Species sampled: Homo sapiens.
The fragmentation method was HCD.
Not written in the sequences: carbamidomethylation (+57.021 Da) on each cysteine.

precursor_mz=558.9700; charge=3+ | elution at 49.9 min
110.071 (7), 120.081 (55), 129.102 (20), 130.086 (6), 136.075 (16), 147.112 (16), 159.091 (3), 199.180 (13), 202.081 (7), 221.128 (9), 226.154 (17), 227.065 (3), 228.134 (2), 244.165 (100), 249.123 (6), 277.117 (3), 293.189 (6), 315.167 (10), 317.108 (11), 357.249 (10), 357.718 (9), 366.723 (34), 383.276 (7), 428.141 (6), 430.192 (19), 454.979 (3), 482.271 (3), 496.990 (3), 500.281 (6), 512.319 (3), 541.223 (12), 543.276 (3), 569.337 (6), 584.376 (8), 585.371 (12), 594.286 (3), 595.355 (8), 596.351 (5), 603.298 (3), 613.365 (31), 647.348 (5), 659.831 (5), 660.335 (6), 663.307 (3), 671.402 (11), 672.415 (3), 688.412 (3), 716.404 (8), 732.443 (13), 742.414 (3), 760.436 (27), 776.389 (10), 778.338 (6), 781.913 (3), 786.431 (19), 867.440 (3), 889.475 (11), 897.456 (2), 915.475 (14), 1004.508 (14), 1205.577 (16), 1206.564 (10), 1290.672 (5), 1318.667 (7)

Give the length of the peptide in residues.
The peptide has 14 residues.

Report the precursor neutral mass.
The calculation (m/z − 1.00728) × 3 returns 1673.888 Da.

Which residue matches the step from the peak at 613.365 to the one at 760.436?
The separation is 147.071, consistent with phenylalanine (F) at residue mass 147.068.

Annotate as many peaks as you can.
147.112 = y1; 244.165 = y2; 357.249 = y3; 584.376 = y5; 671.402 = y6; 786.431 = y7; 915.475 = y8; 383.276 = b3; 512.319 = b4; 613.365 = b5; 760.436 = b6; 889.475 = b7; 1004.508 = b8; 1205.577 = b10; 603.298 = b10++; 1318.667 = b11; 659.831 = b11++; 129.102 = y1-H2O; 130.086 = y1-NH3; 226.154 = y2-H2O; 595.355 = b5-H2O; 594.286 = b10-H2O++; 199.180 = a2; 585.371 = a5; 732.443 = a6; 1290.672 = a11; 202.081 = SN internal; 221.128 = TF-CO internal; 228.134 = NL internal; 249.123 = TF internal; 277.117 = FE internal; 315.167 = SNL internal; 317.108 = DSN internal; 430.192 = DSNL internal; 500.281 = LRET internal; 120.081 = imm. F; 660.335 = b11++ isotope

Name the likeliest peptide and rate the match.
LLRETFEDSNLIPK
Confidence: 0.90

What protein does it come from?
Asparagine synthetase [glutamine-hydrolyzing] (ASNS, P08243), residues 447 to 460.

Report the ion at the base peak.
The ion observed at m/z 244.165 is y2. It represents the last 2 residues (PK), charge 1+.